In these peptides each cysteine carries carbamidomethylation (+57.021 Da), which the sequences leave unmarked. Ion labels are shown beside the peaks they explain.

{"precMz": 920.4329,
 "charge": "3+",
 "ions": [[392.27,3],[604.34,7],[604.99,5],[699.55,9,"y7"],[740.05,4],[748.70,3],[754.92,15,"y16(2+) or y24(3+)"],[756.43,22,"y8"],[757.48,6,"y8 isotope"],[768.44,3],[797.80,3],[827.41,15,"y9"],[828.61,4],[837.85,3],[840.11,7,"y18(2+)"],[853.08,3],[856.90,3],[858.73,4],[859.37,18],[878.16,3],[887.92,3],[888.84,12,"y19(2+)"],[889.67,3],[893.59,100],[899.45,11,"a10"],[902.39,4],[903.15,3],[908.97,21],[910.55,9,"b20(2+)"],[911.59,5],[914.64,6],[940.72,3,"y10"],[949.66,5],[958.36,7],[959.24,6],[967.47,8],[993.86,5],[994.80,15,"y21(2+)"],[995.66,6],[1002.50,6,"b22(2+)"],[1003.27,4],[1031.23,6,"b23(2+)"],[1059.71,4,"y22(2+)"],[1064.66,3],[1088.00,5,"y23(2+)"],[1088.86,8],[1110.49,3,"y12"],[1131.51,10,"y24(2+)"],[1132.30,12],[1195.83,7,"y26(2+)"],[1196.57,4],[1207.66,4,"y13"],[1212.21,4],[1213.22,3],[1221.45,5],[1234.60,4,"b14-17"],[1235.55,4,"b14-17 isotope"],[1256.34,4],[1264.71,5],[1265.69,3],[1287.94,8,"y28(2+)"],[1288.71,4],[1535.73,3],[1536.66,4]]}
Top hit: QGPSGASGERGPP[+15.9949]GPM[+15.9949]GPP[+15.9949]GLAGPPGESGR
Match confidence: 0.40
Close rivals: QGPSGASGERGPP[+15.9949]GP[+15.9949]MGPP[+15.9949]GLAGPPGESGR - 0.20; QGPSGASGERGPPGP[+15.9949]M[+15.9949]GPP[+15.9949]GLAGPPGESGR - 0.10; QGPSGASGERGPP[+15.9949]GPM[+15.9949]GP[+15.9949]PGLAGPPGESGR - 0.10
Too few site-determining ions to place the modification firmly.

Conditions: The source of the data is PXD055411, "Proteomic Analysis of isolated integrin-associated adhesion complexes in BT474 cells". Species sampled: Homo sapiens. Sample details: strain: BT474; material: isolated integrin-associated adhesion complexes. The mass spectrometer was LTQ FT. Low-resolution MS/MS; allow 0.5 m/z on fragment masses.